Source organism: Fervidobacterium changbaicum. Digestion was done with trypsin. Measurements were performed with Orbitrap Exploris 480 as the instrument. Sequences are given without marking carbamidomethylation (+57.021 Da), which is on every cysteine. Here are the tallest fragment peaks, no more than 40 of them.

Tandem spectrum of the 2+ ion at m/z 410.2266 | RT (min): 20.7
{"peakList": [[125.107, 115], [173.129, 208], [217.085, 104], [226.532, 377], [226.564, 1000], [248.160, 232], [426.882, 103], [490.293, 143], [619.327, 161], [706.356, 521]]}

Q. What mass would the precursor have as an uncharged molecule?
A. 818.439 Da = 2 × (m/z − 1.00728).

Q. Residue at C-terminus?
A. Lysine, i.e. K.

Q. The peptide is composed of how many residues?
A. Residue count: 7.

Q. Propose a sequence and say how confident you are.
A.
#1 LSELETK - 99%

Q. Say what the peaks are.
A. [(248.160, "y2"), (490.293, "y4"), (619.327, "y5"), (706.356, "y6"), (173.129, "a2")]

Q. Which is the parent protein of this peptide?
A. Uncharacterized protein (CBS1_07115, A0ABX5QTR5), residues 109 to 115.